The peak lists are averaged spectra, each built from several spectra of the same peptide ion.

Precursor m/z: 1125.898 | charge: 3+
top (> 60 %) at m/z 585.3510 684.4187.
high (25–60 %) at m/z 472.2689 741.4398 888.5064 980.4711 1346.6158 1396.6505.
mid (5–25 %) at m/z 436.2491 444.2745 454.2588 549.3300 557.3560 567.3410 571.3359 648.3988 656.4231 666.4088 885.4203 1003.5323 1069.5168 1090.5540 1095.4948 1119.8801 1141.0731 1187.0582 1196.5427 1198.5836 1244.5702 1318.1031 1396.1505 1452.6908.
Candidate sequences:
* GLSTLIVGFDPYTDKPALYQTDPSGTFSAWK	0.90
Mods: none
Calculated monoisotopic mass: 3374.6711 Da
Share of listed intensity explained: 92%
Order taken from the database: G1-L5, P11-Q20, P23-K31
Assigned peaks:
a5	444.27
b5-H2O	454.26
b5	472.27
a6	557.36
b6-H2O	567.34
b6	585.35
a7	656.42
b7-H2O	666.41
b7	684.42
b8	741.44
b9	888.51
y9	980.47
b10	1003.53
b20++	1090.55
y10	1095.49
prec-H2O+++	1119.88
b21++	1141.07
y21++	1187.06
y11	1196.54
b22++	1198.58
y22++	1244.57
y23++	1318.10
y24++	1346.62
y25++	1396.15
y25++ 13C	1396.65
y26++	1452.69

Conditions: The biological source of the sample is Zea mays. Fragmentation type: CID.